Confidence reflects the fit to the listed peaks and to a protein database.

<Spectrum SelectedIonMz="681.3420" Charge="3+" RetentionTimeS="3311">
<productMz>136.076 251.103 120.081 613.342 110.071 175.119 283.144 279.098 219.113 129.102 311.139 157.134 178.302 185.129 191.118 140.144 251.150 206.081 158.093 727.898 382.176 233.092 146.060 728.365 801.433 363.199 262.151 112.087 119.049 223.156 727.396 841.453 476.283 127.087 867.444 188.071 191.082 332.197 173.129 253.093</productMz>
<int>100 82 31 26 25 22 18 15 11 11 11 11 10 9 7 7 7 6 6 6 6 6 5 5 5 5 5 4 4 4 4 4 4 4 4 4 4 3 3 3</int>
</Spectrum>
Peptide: DYYFALANTVRDHLTSR
P(correct): 99%
Modifications: none
Chemical formula: C91H136N26O28
Calculated mass: 2041.0017 Da
Precursor error: +1.2 ppm
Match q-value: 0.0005
Protein's organism: Scylla paramamosain
Order not shown by the fragments: D1-Y2, Y3-F4, A5-R11
Marked peaks: 175.12: y1 | 262.15: y2 | 363.20: y3 | 476.28: y4 | 613.34: y5 | 728.37: y6 | 727.40: y13²⁺ | 279.10: b2 | 158.09: y1-NH3 | 867.44: y7-NH3 | 251.10: a2 | 157.13: internal-AL-CO | 185.13: internal-AL | 191.12: internal-FA-CO | 219.11: internal-FA | 223.16: internal-HL-CO | 251.15: internal-HL | 253.09: internal-DH | 283.14: internal-YF-CO | 311.14: internal-YF | 332.20: internal-FAL | 382.18: internal-YFA | 110.07: immonium H | 112.09: immonium R-NH3 | 120.08: immonium F | 136.08: immonium Y | 727.90: y13²⁺ M+1

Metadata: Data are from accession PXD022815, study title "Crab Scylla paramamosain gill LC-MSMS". The sample was sourced from Scylla paramamosain. Peptides were generated by digestion with trypsin. Recorded with HCD fragmentation (instrument: Orbitrap Fusion Lumos).